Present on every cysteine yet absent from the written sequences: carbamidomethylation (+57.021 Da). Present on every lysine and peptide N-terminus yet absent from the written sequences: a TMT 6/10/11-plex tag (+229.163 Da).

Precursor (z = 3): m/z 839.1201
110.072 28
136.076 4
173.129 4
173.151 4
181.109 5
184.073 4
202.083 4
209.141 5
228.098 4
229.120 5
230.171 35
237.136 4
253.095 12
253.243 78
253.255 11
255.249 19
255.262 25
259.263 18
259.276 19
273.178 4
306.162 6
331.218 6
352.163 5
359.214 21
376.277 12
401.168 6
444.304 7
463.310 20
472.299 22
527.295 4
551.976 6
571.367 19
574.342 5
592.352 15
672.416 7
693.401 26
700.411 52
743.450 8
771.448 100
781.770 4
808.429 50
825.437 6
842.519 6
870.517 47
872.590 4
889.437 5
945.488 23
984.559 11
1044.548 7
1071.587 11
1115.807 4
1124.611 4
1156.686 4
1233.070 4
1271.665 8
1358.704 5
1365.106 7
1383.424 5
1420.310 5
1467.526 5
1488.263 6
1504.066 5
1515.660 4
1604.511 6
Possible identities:
  EIVEAVNSAESIVHDTESK, 90%
Mods: only the fixed ones | Molecular formula: C102[13C]8H181N25[15N]2O39 | Error: +6.6 ppm | Explained intensity: 67% | Bond coverage: 17 of 18 | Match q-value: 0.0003 | Measured neutral mass: 2514.338 Da | Residues whose order the peaks leave open: A9-E10
Fragment annotation: [(110.072, "immonium H"), (184.073, "NS-H2O internal"), (202.083, "NS internal"), (209.141, "VH-CO internal"), (229.120, "VE internal"), (230.171, "whole tag"), (237.136, "VH internal"), (253.095, "HD internal"), (331.218, "a1+"), (352.163, "VHD internal"), (359.214, "b1+"), (376.277, "y1+"), (444.304, "a2+"), (463.310, "y2+"), (472.299, "b2+"), (571.367, "b3+"), (574.342, "y3-H2O+"), (592.352, "y3+"), (672.416, "a4+"), (693.401, "y4+"), (700.411, "b4+"), (743.450, "a5+"), (771.448, "b5+"), (808.429, "y5+"), (842.519, "a6+"), (870.517, "b6+"), (945.488, "y6+"), (984.559, "b7+"), (1044.548, "y7+"), (1071.587, "b8+"), (1124.611, "b9-H2O+"), (1271.665, "b10+"), (1358.704, "b11+")]

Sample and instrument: In terms of species, the sample is from Mytilus galloprovincialis. Conditions of this sample: material: oocytes; multiplexed conditions: seawater control, DMSO 1.5 M, ethylene glycol 1.5 M, each cryoprotectant with flash freezing or monitored slow freezing; fraction: 3. enzyme=trypsin. Instrument | LTQ Orbitrap Elite.